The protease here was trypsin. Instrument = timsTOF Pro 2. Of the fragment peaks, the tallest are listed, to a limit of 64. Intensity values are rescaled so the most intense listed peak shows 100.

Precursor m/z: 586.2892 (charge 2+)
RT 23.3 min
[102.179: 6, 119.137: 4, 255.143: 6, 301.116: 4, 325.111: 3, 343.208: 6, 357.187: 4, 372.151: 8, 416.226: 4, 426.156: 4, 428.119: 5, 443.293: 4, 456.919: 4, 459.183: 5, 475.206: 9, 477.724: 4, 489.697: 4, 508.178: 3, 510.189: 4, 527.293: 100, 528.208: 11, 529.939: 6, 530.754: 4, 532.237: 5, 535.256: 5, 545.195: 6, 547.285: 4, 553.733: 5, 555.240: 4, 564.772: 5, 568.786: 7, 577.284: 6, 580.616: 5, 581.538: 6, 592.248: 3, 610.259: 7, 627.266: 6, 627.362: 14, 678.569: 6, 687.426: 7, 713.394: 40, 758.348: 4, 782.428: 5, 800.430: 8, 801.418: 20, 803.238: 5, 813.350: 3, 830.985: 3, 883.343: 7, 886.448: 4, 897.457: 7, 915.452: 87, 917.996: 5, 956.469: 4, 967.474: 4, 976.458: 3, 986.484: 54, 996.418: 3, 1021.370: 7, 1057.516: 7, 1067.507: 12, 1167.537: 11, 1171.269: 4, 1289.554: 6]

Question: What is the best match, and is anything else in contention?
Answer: NAADSSVPSAPR (firm, 99%)

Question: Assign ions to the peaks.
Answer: 527.29 [y5], 915.45 [y9], 986.48 [y10], 713.39 [y7], 528.21 [b6-H2O], 800.43 [y8], 372.15 [b4], 577.28 [p-H2O(2+)], 255.14 [y2-NH3], 343.21 [y3], 459.18 [b5]